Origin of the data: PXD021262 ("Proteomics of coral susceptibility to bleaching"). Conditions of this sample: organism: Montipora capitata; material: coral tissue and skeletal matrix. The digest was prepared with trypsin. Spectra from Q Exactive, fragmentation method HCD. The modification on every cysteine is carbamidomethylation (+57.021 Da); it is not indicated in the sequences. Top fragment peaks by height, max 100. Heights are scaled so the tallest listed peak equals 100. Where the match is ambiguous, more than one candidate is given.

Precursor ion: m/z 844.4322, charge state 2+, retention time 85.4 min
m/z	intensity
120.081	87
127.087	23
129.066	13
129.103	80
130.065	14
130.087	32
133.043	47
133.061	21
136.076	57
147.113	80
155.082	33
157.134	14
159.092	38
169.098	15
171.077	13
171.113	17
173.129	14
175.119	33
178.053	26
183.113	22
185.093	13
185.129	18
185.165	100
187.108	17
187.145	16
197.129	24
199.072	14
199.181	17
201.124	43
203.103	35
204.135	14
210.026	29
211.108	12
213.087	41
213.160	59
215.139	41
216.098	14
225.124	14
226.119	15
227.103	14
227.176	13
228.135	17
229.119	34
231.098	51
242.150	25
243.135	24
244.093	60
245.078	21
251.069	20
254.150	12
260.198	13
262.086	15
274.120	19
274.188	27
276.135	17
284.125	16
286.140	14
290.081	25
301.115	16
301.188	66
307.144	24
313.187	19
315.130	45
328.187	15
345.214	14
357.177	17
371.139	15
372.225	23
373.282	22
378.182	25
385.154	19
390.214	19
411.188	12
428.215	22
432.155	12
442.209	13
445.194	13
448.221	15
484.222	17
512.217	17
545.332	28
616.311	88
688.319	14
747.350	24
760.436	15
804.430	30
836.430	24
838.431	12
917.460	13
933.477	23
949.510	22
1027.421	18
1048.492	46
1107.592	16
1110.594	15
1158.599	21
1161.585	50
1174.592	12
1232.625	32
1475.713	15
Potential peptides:
1. VLDQALDEMQGDLIK [99%]
Molecular formula: C72H122N18O26S
Mass error: +0.0 ppm
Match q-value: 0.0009
Ions assigned: 185.17 is a2; 147.11 is y1; 129.10 is y1-H2O; 213.16 is b2; 1161.59 is y10; 1048.49 is y9; 315.13 is DQA internal; 1232.63 is y11; 130.09 is y1-NH3; 804.43 is y7; 545.33 is y5; 933.48 is y8; 373.28 is y3; 428.22 is LDQA internal; 313.19 is QAL internal; 357.18 is LDQ internal; 301.12 is QGD internal; 328.19 is b3; 1475.71 is y13; 286.14 is GDL internal; 260.20 is y2; 432.16 is MQGD internal